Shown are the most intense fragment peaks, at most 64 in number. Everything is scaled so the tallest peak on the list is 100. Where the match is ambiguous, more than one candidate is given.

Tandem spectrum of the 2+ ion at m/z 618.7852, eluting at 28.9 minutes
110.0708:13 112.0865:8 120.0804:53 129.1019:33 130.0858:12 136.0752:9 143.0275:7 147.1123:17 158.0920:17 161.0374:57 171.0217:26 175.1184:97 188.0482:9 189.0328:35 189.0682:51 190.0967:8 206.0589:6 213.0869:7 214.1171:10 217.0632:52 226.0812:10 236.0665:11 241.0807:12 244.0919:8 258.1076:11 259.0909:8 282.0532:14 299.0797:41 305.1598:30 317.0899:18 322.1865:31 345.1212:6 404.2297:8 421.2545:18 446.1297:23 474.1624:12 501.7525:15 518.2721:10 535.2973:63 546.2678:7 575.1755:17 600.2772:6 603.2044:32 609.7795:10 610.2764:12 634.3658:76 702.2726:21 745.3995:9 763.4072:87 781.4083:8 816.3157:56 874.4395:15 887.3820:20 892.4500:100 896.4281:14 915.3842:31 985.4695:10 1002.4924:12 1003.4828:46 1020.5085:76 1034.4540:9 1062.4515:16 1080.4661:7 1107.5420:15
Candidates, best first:
1) M[+15.9949]S[-18.0106]QEEVNVFR 0.90
Precursor mass error: -3.7 ppm; Explained intensity: 71%; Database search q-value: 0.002
Fragment matches:
immonium R-NH3: 112.0865
immonium F: 120.0804
y1-NH3: 158.0920
y1: 175.1184
a2: 189.0682
VN internal: 214.1171
b2: 217.0632
EE-H2O internal: 241.0807
QE internal: 258.1076
EE internal: 259.0909
y2-NH3: 305.1598
y2: 322.1865
b3: 345.1212
y3-NH3: 404.2297
y3: 421.2545
b4: 474.1624
y8-H2O^2: 501.7525
y4-NH3: 518.2721
y4: 535.2973
b5: 603.2044
parent-H2O^2: 609.7795
parent-NH3^2: 610.2764
y5: 634.3658
b6: 702.2726
y6-H2O: 745.3995
y6: 763.4072
b7: 816.3157
y7-H2O: 874.4395
y7: 892.4500
b8: 915.3842
y8-H2O: 1002.4924
y8-NH3: 1003.4828
y8: 1020.5085
a9: 1034.4540
b9: 1062.4515

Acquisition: The sample was taken from Homo sapiens. RIPA lysis, anti-FLAG M2 bead immunoprecipitation, FASP trypsin digestion; nanoLC (C18, 60 min gradient) on Orbitrap Exploris 480 with FAIMS (-40/-60 V), DDA HCD, label-free. Sample conditions: strain: A549; material: cell lysate immunoprecipitate; genotype: FGFR3 overexpression; extract: anti-FLAG immunoprecipitation. The proteins were cleaved with trypsin. Run on Orbitrap Exploris 480, fragmented with HCD.